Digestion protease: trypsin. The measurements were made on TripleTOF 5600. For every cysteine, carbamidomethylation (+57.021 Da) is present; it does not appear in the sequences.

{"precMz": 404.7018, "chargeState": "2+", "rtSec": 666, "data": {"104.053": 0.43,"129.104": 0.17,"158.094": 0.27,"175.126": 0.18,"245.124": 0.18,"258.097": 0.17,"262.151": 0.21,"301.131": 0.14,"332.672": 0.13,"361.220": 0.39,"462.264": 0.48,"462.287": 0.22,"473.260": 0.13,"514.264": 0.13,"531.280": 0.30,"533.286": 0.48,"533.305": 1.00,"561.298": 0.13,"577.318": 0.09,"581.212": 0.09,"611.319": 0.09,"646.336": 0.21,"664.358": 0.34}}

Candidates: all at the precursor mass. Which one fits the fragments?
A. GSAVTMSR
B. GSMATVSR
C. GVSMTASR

Option B.

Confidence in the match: 99%
Annotation: y2 = 262.151, y3 = 361.220, y4 = 462.264, y5 = 533.305, y6(2+) = 332.672, y1-NH3 = 158.094, y2-NH3 = 245.124, y6-H2O = 646.336, immonium M = 104.053